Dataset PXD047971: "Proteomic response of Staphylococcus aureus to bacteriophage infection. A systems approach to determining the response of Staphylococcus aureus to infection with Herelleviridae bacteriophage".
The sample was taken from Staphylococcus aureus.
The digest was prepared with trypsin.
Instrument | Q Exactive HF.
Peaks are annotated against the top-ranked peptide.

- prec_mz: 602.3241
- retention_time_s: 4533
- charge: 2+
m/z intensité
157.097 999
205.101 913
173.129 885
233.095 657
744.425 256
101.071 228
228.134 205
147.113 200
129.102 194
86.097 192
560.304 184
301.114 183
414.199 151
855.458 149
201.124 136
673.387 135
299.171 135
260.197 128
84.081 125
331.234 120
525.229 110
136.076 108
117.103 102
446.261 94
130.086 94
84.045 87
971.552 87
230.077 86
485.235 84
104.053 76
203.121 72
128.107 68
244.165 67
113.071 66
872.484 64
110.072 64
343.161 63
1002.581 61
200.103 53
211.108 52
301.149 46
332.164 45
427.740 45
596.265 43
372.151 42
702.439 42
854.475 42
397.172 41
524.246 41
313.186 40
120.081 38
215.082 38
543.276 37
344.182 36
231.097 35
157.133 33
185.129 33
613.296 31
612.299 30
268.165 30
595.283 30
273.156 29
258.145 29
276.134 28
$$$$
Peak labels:
147.113,y1 +K
260.197,y2 +L
331.234,y3 +A
446.261,y4 +D
560.304,y5 +N
673.387,y6 +I
744.425,y7 +A
872.484,y8 +Q
971.552,y9 +V
233.095,b2 +TM
332.164,b3 +V
129.102,y1-H2O
130.086,y1-NH3
543.276,y5-NH3
854.475,y8-H2O
855.458,y8-NH3
427.740,y8-H2O^2
215.082,b2-H2O
205.101,a2
157.133,internal-AI-CO
185.129,internal-AI
200.103,internal-QA
228.134,internal-VQ
230.077,internal-ND
299.171,internal-VQA
301.114,internal-NDA
313.186,internal-QAI
343.161,internal-IND
414.199,internal-AIND
84.045,imm(Q-NH3)
84.081,imm(K-NH3)
86.097,imm(L/I)
101.071,imm(Q)
104.053,imm(M)
Interpretation: TMVQAINDALK (confidence 99%)
Precursor error: +0.6 ppm; Backbone bonds with an ion: 9 of 10; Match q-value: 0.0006; Peptide ends: one end was not made by the enzyme